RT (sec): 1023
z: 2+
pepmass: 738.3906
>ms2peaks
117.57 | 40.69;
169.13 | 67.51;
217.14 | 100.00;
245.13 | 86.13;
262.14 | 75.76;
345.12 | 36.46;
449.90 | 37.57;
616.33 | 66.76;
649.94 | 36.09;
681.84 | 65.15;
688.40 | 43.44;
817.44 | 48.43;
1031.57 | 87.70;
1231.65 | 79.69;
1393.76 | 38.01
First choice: IMAETLEKNAIDK (confidence 0.99)
Error: -2.4 ppm
Share of listed intensity explained: 65%
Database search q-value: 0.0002
Measured neutral mass: 1474.767 Da
Order not shown by the fragments: I1-M2, A3-E4, T5-L6, K8-I11, D12-K13
Identified fragments: 262.14 y2, 688.40 y6, 817.44 y7, 1031.57 y9, 1231.65 y11, 616.33 y11++, 245.13 b2, 217.14 a2

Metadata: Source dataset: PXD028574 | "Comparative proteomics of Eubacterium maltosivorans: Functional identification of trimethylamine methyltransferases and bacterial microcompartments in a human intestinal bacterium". The sample was taken from Eubacterium maltosivorans. The sample: material: cells; medium: basal medium with 2.5 g/L peptone and 2.5 g/L yeast extract; time: late exponential phase. The proteins underwent trypsin digestion. The mass spectrometer used was Orbitrap Exploris 480, with HCD as the fragmentation method.